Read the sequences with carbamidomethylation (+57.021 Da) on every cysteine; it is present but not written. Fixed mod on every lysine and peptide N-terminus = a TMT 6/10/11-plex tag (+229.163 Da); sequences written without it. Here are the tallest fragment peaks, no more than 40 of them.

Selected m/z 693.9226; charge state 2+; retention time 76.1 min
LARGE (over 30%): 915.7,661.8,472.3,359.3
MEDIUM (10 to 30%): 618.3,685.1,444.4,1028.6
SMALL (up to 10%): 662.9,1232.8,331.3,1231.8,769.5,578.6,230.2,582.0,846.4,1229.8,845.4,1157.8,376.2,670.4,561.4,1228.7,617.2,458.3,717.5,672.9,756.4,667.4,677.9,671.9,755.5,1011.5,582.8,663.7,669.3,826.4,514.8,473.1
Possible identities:
1) EIPTVGGQK	0.99
Mods: only the fixed ones; Chemical formula: C56[13C]8H109N13[15N]2O18; Calculated mass: 1385.8284 Da; Intensity explained: 64%; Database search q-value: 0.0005; From protein: 40S ribosomal protein S7 (PAPYR_4824, A0ABQ8UJ93); Taxon: Paratrimastix pyriformis; Observed mass: 1385.831 Da; Residues whose order the peaks leave open: P3-T4, G7-Q8
Matched peaks: 331.3 a1+, 359.3 b1+ or y5++, 376.2 y1+, 444.4 a2+, 458.3 y7++, 472.3 b2+, 473.1 b2+ iso1, 514.8 y8++, 561.4 y3+, 618.3 y4+, 670.4 b4+, 685.1 precursor-H2O++, 717.5 y5+, 769.5 b5+, 826.4 b6+, 915.7 y7+, 1011.5 b8+, 1028.6 y8+

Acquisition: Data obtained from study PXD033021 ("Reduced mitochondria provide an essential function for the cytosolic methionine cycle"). This one is from Paratrimastix pyriformis. Experimental condition: material: cells; tmt channels: differential centrifugation subcellular fractions (LOPIT). Protease for the digest: trypsin. Instrument: Orbitrap Fusion; fragmentation: CID. The fragment scans are low resolution (about ±0.5 m/z).